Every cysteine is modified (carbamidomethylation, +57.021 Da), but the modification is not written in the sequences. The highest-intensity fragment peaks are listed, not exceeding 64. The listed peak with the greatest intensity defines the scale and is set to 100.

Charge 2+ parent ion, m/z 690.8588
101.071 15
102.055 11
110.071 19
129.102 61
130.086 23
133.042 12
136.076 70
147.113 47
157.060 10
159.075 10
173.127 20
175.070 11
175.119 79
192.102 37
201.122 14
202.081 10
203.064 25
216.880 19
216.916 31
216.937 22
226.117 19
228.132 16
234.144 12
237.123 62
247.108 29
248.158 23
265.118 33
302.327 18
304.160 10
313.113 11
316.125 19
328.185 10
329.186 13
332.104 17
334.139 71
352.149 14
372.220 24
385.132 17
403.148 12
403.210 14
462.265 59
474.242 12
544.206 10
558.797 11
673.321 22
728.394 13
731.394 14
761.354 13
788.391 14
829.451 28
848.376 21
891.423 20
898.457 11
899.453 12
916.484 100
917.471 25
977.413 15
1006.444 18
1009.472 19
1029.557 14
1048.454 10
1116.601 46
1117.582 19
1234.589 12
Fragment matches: 147.113 [y1], 372.220 [y3], 728.394 [y6], 829.451 [y7], 916.484 [y8], 1029.557 [y9], 1116.601 [y10], 558.797 [y10++], 265.118 [b2], 352.149 [b3], 1234.589 [b11], 129.102 [y1-H2O], 130.086 [y1-NH3], 898.457 [y8-H2O], 899.453 [y8-NH3], 247.108 [b2-H2O], 334.139 [b3-H2O], 237.123 [a2], 173.127 [SI-CO internal], 201.122 [SI internal], 226.117 [PQ internal], 101.071 [imm(Q)], 102.055 [imm(E)], 136.076 [imm(Y)]
What it could be:
* YTSISTAREPQK (confidence 0.99)
Mods: none; Molecular formula: C59H97N17O21; Theoretical neutral mass: 1379.7045 Da; Explained intensity: 50%; Cleavages seen: 7 of 11; From protein: Uncharacterized protein (QR46_0382, A0A132P013); Residues: 265-276; Taxon: Giardia duodenalis; Measured neutral mass: 1379.703 Da

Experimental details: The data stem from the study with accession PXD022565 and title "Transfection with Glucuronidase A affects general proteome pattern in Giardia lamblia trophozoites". The sample was taken from Giardia duodenalis assemblage B. Sample details: strain: WBC6; material: trophozoites; genotype: wild type (untransfected); medium: modified TYI-S-33. Proteins were subjected to digestion with trypsin. Instrument used: Q Exactive HF. Fragmentation used: HCD.